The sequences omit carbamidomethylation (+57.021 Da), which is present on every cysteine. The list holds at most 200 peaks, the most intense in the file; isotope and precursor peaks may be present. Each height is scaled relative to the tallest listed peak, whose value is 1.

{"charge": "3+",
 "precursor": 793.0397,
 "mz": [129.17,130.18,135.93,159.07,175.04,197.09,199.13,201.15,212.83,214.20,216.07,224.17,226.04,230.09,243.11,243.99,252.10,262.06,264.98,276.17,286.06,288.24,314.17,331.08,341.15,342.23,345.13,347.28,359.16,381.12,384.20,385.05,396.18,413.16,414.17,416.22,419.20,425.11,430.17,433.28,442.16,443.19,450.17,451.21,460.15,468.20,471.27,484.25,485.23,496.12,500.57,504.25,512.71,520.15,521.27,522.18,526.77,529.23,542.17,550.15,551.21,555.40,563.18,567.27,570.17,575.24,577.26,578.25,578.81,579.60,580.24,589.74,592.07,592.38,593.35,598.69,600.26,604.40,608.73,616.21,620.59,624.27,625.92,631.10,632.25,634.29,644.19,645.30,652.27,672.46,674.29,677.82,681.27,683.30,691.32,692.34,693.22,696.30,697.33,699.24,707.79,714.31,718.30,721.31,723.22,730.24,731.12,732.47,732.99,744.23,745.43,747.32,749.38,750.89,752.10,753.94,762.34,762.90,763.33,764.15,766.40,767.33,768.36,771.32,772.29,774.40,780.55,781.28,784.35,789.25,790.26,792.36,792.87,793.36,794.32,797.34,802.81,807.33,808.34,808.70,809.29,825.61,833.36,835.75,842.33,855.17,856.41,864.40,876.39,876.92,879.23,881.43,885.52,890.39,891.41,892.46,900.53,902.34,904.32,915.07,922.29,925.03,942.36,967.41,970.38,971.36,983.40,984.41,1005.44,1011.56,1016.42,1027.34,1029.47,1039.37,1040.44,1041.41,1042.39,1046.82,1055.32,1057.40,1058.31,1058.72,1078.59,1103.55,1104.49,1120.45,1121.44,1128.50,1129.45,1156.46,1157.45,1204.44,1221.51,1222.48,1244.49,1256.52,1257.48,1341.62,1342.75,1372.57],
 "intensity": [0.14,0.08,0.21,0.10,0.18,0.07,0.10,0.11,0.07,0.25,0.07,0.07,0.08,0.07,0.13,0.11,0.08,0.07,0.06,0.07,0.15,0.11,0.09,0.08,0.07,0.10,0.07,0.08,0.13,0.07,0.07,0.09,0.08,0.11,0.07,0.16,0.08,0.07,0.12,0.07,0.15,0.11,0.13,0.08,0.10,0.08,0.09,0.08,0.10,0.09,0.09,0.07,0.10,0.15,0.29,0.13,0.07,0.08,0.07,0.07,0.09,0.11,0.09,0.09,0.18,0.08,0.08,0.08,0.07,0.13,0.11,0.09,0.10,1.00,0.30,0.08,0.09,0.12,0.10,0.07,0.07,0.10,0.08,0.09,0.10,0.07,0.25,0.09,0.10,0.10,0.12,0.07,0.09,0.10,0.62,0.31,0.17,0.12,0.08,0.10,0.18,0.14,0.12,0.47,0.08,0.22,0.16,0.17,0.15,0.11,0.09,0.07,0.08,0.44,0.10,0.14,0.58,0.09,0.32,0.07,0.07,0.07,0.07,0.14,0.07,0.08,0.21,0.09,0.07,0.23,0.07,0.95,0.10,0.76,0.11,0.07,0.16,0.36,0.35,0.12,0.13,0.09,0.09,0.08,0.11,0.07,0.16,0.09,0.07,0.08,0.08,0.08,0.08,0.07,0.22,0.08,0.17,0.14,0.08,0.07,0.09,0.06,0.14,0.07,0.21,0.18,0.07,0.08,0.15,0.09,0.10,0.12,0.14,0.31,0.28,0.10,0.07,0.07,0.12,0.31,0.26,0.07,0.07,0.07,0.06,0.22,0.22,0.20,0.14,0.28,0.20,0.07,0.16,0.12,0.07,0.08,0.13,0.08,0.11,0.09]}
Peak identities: 135.93 imm Y, 175.04 y1 or a2, 286.06 y2-NH3, 416.22 b4, 450.17 y3, 521.27 y4, 522.18 y4 13C, 575.24 y5-NH3, 578.81 b10++, 592.38 y5, 593.35 y5 13C, 644.19 b6, 645.30 b6 13C, 674.29 y6-NH3, 691.32 y6, 692.34 y6 13C, 762.34 y7, 789.25 b7-H2O, 807.33 b7, 891.41 y8, 892.46 y8 13C, 970.38 b8, 1005.44 y9, 1039.37 b9-H2O, 1057.40 b9, 1058.31 b9 13C, 1120.45 y10, 1156.46 b10, 1157.45 b10 13C, 1221.51 y11, 1222.48 y11 13C, 1257.48 b11, 1372.57 b12
Putative peptide: DSGRVEYYSVTDNEAVAAFQR, 99%
Modifications: none
Formula: C102H153N29O37
Explained intensity: 29%
Cleavages seen: 14 of 20
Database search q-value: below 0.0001
Protein match: Tryptophan synthase beta chain (trpB, Q118P8)
Position in protein: 335-355
Measured neutral mass: 2376.097 Da
Order not fixed by the main ion series: D1-R4, V5-E6, F19-R21

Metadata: Sample source (organism): Trichodesmium erythraeum IMS101. The sample: strain: IMS101. For digestion, trypsin was used. The mass spectrometer was Orbitrap Fusion. Fragment tolerance: 0.5 m/z.